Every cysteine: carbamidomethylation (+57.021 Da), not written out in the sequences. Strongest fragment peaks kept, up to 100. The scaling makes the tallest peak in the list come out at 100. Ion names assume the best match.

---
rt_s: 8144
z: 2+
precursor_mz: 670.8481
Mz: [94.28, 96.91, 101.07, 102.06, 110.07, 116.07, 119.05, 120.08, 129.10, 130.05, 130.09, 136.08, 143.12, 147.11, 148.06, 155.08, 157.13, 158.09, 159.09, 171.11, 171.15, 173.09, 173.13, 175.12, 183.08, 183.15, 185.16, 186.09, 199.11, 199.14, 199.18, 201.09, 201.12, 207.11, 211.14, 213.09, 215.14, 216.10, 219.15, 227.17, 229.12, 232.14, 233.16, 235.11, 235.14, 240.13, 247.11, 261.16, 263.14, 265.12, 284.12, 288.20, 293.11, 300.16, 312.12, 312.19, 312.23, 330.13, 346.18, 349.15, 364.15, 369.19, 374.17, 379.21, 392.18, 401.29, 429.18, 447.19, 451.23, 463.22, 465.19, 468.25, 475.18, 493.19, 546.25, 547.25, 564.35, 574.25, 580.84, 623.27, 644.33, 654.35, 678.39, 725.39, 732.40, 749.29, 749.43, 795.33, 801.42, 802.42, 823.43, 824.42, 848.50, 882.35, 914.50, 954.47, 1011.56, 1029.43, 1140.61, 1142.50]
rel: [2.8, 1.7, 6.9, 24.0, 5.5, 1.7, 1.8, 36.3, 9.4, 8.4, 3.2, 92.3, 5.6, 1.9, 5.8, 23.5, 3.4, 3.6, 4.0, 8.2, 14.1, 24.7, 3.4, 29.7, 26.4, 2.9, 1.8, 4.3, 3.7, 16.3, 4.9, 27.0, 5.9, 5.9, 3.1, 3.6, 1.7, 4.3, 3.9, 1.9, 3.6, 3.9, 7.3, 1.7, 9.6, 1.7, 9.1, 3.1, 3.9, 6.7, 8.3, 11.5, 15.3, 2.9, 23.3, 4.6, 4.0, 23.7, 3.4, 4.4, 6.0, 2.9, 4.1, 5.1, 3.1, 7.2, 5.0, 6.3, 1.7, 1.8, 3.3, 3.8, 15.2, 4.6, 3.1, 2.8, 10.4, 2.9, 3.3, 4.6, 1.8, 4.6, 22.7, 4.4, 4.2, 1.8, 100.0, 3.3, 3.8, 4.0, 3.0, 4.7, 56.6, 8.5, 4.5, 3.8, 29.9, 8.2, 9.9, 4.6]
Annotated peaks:
175.12,y1 +R
288.20,y2 +L
401.29,y3 +I
564.35,y4 +Y
678.39,y5 +N
749.43,y6 +A
848.50,y7 +V
1011.56,y8 +Y
1140.61,y9 +E
201.09,b2 +EA
330.13,b3 +E
493.19,b4 +Y
158.09,y1-NH3
732.40,y6-NH3
183.08,b2-H2O
312.12,b3-H2O
475.18,b4-H2O
574.25,b5-H2O
102.06,a1
173.09,a2
465.19,a4
143.12,internal VA-CO
171.11,internal VA
186.09,internal AN
199.18,internal IL-CO
227.17,internal IL
235.14,internal YV-CO
263.14,internal YV
265.12,internal EY-CO
293.11,internal EY
349.15,internal ANY
364.15,internal AEY
374.17,internal EYV-H2O
392.18,internal EYV
463.22,internal AEYV
136.08,imm Y
Best hit: EAEYVANYILR 0.99
PTMs: none
Calculated monoisotopic mass: 1339.6772 Da
Share of listed intensity explained: 65%
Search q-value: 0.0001
Measured neutral mass: 1339.682 Da
Residues the ladder does not order: E1-A2

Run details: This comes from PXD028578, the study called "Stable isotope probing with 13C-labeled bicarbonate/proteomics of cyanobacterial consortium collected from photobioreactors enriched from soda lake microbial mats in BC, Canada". Sample details: organism: cyanobacterial consortium (Candidatus Phormidium alkaliphilum with heterotrophic bacteria); material: cell pellet; treatment: 13C-bicarbonate (2% 13C); setting: stirred photobioreactor, 16:8 h light:dark. The digesting enzyme was trypsin. MS2 spectra: HCD, acquired on Q Exactive.